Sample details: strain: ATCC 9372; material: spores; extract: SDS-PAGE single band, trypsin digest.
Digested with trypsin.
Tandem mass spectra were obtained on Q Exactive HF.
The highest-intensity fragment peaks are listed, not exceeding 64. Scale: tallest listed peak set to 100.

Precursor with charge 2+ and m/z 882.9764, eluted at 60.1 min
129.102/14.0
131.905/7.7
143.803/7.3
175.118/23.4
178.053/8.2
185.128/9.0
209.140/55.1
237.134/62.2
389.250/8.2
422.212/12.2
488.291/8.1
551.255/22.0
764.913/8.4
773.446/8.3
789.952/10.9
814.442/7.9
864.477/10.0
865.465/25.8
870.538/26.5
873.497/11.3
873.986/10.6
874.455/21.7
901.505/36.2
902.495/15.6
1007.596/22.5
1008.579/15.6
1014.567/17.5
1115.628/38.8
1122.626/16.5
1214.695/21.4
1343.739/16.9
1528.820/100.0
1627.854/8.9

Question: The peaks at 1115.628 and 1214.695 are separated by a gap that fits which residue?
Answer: With a residue mass of 99.068, valine (V) matches the gap of 99.067.

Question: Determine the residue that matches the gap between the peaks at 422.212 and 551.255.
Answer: Gap of 129.043 observed, consistent with residue mass 129.043 for glutamate (E).

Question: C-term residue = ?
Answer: Arginine, i.e. R.

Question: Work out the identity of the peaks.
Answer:
* 175.118 = y1 +R
* 488.291 = y4 +ANK
* 773.446 = y6 +WV
* 901.505 = y8 +GA
* 1115.628 = y10 +TI
* 1214.695 = y11 +V
* 1343.739 = y12 +E
* 1528.820 = y14 +GQ
* 764.913 = y14(2+)
* 814.442 = y15(2+) +V
* 237.134 = b2 +HV
* 422.212 = b4 +GQ
* 551.255 = b5 +E
* 209.140 = a2
* 874.455 = p-NH3(2+)

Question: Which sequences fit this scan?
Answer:
1. HVGQEVTIGAWVANKR: 0.99
Probable co-eluting peptide: LALQSKDHPTALVLTR [z=2] - b2 185.128, y3 389.250, y8 870.538, y9 1007.596, y10 1122.626